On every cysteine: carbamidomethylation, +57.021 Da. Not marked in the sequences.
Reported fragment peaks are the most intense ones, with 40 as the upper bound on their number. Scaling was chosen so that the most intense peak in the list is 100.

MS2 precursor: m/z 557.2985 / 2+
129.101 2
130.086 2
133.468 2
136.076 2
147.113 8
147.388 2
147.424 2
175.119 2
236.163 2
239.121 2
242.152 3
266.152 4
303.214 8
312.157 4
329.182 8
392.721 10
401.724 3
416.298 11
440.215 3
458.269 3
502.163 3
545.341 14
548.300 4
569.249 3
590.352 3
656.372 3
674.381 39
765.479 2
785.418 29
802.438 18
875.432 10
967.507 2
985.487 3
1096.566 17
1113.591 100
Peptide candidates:
  [Gln->pyro-Glu]-QSLQEEIRK | 99%
Chemical formula: C47H80N14O17; Intensity explained: 83%; Cleavages seen: 7 of 8; Neutral mass: 1112.582 Da; Residues the ladder does not order: Q1-S2
Annotated peaks: 147.113 y1 | 303.214 y2 | 416.298 y3 | 545.341 y4 | 674.381 y5 | 802.438 y6 | 401.724 y6 2+ | 458.269 y7 2+ | 312.157 b3 | 440.215 b4 | 569.249 b5 | 129.101 y1-H2O | 130.086 y1-NH3 | 656.372 y5-H2O | 329.182 y5-NH3 2+ | 785.418 y6-NH3 | 392.721 y6-H2O 2+ | 548.300 prec-H2O 2+ | 1113.591 prec | 242.152 int(LQ)

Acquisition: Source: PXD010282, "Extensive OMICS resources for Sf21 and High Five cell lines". The study covers Spodoptera frugiperda and Trichoplusia ni. Conditions of this sample: strain: High Five; material: cells; extract: tryptic peptides, high pH reversed-phase prefractionated; method: MaxQuant Andromeda peak list, HCD FTMS. The protease here was trypsin. Where isotope peaks gave a fragment's charge, it was converted to its singly charged m/z.